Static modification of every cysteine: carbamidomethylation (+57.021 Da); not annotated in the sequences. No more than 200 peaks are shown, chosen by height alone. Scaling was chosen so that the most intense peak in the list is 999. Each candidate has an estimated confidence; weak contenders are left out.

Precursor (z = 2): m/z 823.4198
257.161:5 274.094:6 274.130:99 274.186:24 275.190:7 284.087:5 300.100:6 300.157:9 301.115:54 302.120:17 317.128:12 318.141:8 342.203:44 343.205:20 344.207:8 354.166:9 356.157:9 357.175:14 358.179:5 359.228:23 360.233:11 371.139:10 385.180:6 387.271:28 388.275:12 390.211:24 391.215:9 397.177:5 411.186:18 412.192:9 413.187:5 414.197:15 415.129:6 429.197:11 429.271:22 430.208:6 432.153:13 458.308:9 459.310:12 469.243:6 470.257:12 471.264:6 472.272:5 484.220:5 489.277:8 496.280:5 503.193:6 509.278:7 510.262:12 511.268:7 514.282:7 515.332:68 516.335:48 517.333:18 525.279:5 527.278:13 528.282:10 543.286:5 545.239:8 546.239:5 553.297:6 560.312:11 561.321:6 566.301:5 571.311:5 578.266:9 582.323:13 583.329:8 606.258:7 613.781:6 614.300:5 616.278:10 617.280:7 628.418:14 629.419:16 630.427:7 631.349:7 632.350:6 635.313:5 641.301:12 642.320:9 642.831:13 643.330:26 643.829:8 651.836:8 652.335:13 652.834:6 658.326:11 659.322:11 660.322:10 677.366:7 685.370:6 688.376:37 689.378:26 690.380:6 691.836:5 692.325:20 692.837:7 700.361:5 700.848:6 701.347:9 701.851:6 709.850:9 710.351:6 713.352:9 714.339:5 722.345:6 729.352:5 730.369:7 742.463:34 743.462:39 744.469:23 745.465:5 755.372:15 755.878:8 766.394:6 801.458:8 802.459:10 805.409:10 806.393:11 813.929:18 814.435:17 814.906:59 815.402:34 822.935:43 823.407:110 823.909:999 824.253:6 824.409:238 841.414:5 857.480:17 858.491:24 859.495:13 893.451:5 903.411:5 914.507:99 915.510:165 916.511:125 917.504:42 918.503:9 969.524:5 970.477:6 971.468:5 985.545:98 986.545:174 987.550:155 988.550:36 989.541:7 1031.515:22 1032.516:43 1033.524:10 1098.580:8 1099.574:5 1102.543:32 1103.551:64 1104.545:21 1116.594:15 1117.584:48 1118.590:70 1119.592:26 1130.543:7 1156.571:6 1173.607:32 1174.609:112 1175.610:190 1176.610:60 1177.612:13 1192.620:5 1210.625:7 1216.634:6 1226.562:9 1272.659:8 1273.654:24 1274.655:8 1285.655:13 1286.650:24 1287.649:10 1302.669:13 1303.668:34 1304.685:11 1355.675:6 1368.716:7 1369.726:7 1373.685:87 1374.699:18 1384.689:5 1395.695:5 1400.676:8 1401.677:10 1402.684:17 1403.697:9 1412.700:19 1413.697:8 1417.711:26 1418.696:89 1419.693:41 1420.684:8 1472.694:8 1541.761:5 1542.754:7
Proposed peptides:
1. LLDMGMAGDNIGALVR [high, 99%]
Modified residues: none | Formula: C69H120N20O22S2 | Bond coverage: 12 of 15 | Species: Myxococcus xanthus | Precursor neutral mass: 1644.825 Da
Peak assignments: 274.19 = y2+ | 387.27 = y3+ | 458.31 = y4+ | 515.33 = y5+ | 628.42 = y6+ | 742.46 = y7+ | 857.48 = y8+ | 914.51 = y9+ | 985.55 = y10+ | 1116.59 = y11+ | 1173.61 = y12+ | 342.20 = b3+ | 257.16 = y2-NH3+ | 1098.58 = y11-H2O+ | 1156.57 = y12-NH3+ | 1286.65 = y13-H2O+ | 1401.68 = y14-H2O+ | 701.35 = y14-H2O++ | 714.34 = b7-H2O+ | 814.91 = p-NH3++ | 317.13 = GMAG internal | 275.19 = y2+ isotope | 343.21 = b3+ isotope | 344.21 = b3+ 2nd isotope | 388.28 = y3+ isotope | 516.34 = y5+ isotope | 517.33 = y5+ 2nd isotope | 701.85 = y14-H2O++ isotope | 815.40 = p-NH3++ isotope | 1099.57 = y11-H2O+ isotope | 1287.65 = y13-H2O+ isotope | 1402.68 = y14-H2O+ isotope | 1403.70 = y14-H2O+ 2nd isotope

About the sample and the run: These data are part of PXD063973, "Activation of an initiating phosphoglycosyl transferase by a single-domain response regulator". The origin of the sample is Myxococcus xanthus DK 1622. Conditions of this sample: strain: DK1622 background; material: cells. The enzyme used for digestion was trypsin. The instrument in this experiment was Orbitrap Exploris 480; ions were fragmented by HCD.